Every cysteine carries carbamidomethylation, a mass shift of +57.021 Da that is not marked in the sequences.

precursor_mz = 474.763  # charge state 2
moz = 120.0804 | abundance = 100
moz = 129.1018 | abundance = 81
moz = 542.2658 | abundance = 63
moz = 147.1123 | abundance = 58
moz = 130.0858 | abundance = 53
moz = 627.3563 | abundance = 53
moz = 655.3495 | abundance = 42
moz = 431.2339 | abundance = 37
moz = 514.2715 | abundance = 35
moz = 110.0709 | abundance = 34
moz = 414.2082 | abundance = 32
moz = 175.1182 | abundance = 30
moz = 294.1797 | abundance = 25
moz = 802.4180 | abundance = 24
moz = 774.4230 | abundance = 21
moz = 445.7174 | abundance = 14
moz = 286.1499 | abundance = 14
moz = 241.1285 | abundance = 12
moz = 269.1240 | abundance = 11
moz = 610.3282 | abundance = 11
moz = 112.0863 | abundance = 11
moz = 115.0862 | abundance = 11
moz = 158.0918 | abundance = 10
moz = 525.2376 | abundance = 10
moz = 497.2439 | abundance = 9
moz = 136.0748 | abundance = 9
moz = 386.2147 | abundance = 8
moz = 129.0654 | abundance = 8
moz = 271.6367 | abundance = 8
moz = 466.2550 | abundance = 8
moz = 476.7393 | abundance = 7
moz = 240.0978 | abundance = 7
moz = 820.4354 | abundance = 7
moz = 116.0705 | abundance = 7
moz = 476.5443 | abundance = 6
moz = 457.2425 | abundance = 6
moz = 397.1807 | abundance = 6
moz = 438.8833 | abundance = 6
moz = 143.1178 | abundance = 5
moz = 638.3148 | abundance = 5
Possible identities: {"REQQLFK": "99%"}
Modifications: none
Molecular formula: C42H69N13O12
Calculated monoisotopic mass: 947.5189 Da
Share of listed intensity explained: 73%
Backbone bonds with an ion: 5 of 6
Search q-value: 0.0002
Taxon: Homo sapiens
Measured neutral mass: 947.511 Da
Residues whose order the peaks leave open: R1-E2
Fragment assignments: {"112.0863": "imm R-NH3", "120.0804": "imm F", "129.1018": "y1-H2O", "130.0858": "y1-NH3", "147.1123": "y1", "269.1240": "b2-NH3", "271.6367": "b4++", "286.1499": "b2", "294.1797": "y2", "386.2147": "a3", "397.1807": "b3-NH3", "414.2082": "b3", "466.2550": "prec-NH3++", "514.2715": "a4", "525.2376": "b4-NH3", "542.2658": "b4", "627.3563": "a5", "655.3495": "b5", "774.4230": "a6", "802.4180": "b6"}

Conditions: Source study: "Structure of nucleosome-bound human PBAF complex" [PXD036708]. Organism: Homo sapiens. Recorded for this sample: strain: Expi293F; material: purified recombinant PBAF complex bound to acetylated nucleosome; treatment: DSS cross-linking with ADP-BeF3. Protease: trypsin. Acquired on Q Exactive with HCD.